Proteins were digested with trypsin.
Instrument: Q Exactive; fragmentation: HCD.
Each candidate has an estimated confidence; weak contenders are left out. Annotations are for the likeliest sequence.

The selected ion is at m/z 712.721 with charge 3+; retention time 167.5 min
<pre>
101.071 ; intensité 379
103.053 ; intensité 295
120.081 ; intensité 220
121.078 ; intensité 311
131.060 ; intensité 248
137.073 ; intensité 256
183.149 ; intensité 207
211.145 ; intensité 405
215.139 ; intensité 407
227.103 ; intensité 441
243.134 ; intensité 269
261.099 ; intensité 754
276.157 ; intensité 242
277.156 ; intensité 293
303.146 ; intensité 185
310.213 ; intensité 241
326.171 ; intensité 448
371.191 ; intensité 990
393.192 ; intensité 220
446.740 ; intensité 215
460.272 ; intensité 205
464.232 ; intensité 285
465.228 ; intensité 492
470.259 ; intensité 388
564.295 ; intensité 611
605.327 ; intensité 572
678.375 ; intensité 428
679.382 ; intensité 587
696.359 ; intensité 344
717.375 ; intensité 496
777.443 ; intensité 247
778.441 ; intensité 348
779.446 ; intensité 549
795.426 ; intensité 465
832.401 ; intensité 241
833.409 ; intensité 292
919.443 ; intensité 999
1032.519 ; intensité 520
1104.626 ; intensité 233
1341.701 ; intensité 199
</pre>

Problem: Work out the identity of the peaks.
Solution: 276.157: y2 | 460.272: y4 | 717.375: y7 | 832.401: y8 | 919.443: y9 | 1032.519: y10 | 1341.701: y13 | 243.134: b2 | 371.191: b3 | 470.259: b4 | 696.359: b6 | 795.426: b7 | 1104.626: b10 | 215.139: a2 | 310.213: int(VPL) | 326.171: int(VPE) | 101.071: imm. Q

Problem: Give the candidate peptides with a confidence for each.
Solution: IEQVPEVPLVLSDGAEAIEK
Assignment confidence: 99%

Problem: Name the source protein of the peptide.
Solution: Large ribosomal subunit protein uL4 C-terminal domain-containing protein (LOC112275957, A9RI50), residues 146 to 165.

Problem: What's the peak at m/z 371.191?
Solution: At m/z 371.191 the ion is b3, which denotes the first 3 residues (IEQ), charge 1+.

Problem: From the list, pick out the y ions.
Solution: y2, y4, y7, y8, y9, y10 and y13.